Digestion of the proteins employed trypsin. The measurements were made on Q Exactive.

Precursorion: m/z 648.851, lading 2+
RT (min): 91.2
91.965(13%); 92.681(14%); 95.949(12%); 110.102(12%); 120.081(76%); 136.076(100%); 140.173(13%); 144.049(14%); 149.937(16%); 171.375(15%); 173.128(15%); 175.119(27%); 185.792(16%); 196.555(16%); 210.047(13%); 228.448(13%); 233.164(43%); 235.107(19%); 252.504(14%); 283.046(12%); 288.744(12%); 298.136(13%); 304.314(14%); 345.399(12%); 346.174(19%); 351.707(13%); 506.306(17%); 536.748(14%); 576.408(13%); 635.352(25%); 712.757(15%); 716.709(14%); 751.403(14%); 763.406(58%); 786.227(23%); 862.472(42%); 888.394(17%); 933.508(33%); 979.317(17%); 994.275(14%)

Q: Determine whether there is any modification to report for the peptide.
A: No reportable modification.

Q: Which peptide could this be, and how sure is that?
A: LSYAVQEAFIR (prob. 99%)

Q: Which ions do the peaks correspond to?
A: 175.12 y1+; 506.31 y4+; 635.35 y5+; 763.41 y6+; 862.47 y7+; 933.51 y8+; 346.17 b3-H2O+; 173.13 a2+; 235.11 int. YA; 120.08 F immonium; 136.08 Y immonium

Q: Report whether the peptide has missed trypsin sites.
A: Missed cleavages: none.

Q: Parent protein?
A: Valine--tRNA ligase (VARS1, A0A671YKS2), residues 460 to 470.

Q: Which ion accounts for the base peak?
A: The ion Y immonium accounts for m/z 136.076: the immonium ion of tyrosine.

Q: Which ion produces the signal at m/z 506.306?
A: m/z 506.306 is y4+: the last 4 residues (AFIR), charge 1+.